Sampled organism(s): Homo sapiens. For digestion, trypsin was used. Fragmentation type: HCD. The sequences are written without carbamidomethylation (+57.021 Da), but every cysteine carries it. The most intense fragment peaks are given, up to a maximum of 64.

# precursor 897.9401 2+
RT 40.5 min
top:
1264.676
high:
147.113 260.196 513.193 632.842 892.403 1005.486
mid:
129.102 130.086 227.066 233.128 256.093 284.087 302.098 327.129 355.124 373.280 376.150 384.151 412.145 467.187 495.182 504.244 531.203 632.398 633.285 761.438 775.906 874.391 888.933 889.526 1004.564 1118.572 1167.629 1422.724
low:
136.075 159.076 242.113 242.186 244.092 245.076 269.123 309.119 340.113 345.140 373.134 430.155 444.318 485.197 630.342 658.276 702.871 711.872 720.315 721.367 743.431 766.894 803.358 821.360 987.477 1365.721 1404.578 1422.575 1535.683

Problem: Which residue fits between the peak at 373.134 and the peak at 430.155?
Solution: Gap of 57.021 observed, consistent with residue mass 57.021 for glycine (G).

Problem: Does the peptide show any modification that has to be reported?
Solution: Negative.

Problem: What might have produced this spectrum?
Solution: {"EDGAGTPYDKESTAIIK": 0.99}

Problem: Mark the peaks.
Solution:
  1264.676 y11
  632.842 y11++
  260.196 y2
  147.113 y1
  513.193 b6-H2O
  302.098 b3
  129.102 y1-H2O
  355.124 b4-H2O
  889.526 y8
  284.087 b3-H2O
  504.244 int(PYDK)
  227.066 b2-H2O
  531.203 b6
  376.150 int(PYD)
  761.438 y7
  412.145 b5-H2O
  130.086 y1-NH3
  1004.564 y9
  1167.629 y10
  632.398 y6
  888.933 precursor-H2O++
  633.285 int(PYDKE)
  373.280 y3
  775.906 y15++
  444.318 y4
  1404.578 b14-H2O
  345.140 a4
  373.134 b4
  245.076 b2
  244.092 int(DGA)
  430.155 b5
  1365.721 y12
  159.076 int(GT)
  702.871 y13-H2O++
  1535.683 b15
  711.872 y13++
  743.431 y7-H2O
  720.315 int(PYDKES)
  136.075 imm(Y)
  766.894 y15-H2O++
  242.186 y2-H2O

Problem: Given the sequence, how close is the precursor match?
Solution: The theoretical m/z is 897.9414, which gives an error of -1.5 ppm.

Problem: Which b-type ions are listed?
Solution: b2, b3, b4, b5, b6 and b15.